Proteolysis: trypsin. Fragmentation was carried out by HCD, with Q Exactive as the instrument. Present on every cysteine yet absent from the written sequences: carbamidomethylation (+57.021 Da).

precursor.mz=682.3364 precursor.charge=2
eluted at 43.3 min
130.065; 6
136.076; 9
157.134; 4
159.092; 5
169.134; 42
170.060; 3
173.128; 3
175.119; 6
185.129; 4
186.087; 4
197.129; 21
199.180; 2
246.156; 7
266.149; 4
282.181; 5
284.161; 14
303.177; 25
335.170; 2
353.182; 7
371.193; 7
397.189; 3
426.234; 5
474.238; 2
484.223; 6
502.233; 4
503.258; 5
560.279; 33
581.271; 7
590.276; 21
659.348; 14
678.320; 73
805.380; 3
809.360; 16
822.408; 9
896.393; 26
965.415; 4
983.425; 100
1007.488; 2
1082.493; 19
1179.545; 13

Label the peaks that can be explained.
{"983.425": "y9", "678.320": "y6", "169.134": "PV-CO internal", "896.393": "y8", "303.177": "y3", "197.129": "PV internal", "590.276": "y11(2+)", "1082.493": "y10", "809.360": "y7", "284.161": "PVS internal", "1179.545": "y11", "136.076": "Imm-Y", "371.193": "PVSS internal", "581.271": "y5", "246.156": "y2", "175.119": "y1", "282.181": "b3", "157.134": "a2", "965.415": "y9-H2O", "266.149": "PVS-H2O internal", "185.129": "b2", "502.233": "PVSSM internal"}

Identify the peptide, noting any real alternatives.
LAPVSSMPYDGAR
Confidence: 99%

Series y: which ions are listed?
y1, y2, y3, y5, y6, y7, y8, y9, y10 and y11.

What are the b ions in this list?
b2 and b3.

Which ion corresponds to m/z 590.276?
The ion y11(2+) gives the peak at m/z 590.276; it corresponds to the last 11 residues (PVSSMPYDGAR), charge 2+.

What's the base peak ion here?
The peak at m/z 983.425 is assigned to y9, which represents the last 9 residues (SSMPYDGAR), charge 1+.